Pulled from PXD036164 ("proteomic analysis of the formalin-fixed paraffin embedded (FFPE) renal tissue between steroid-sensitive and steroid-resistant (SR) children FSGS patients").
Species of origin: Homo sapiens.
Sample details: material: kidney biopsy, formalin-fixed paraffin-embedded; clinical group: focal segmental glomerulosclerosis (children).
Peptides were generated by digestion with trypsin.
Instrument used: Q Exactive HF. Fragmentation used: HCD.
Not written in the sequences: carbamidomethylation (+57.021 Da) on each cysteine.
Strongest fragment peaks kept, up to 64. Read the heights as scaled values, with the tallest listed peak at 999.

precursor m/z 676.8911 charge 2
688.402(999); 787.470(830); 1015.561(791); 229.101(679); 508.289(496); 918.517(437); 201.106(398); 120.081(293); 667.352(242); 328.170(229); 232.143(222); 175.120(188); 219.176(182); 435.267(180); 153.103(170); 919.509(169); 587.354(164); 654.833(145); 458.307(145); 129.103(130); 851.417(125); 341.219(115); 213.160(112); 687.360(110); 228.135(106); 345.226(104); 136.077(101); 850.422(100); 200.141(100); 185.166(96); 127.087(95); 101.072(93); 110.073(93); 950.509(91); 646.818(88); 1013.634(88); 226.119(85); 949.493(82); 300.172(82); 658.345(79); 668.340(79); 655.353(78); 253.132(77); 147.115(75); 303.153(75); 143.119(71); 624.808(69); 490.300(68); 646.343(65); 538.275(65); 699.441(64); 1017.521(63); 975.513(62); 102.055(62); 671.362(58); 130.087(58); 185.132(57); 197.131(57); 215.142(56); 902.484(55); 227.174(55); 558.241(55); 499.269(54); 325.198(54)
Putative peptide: (pyro)-QIIPMVTELIGR
Confidence: secure, 99%
Modifications: cyclisation to pyroglutamate on the N-terminus; Elemental formula: C61H105N15O17S; Theoretical neutral mass: 1351.7534 Da; Mass error: +10.6 ppm; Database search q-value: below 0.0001
Ion assignments:
101.072,imm. Q
102.055,imm. E
175.120,y1
197.131,a2
201.106,PM-CO internal
227.174,II internal
229.101,PM internal
232.143,y2
328.170,PMV internal
345.226,y3
435.267,b4
458.307,y4
499.269,y9-H2O++
508.289,y9++
587.354,y5
671.362,y6-NH3
688.402,y6
787.470,y7
918.517,y8
1015.561,y9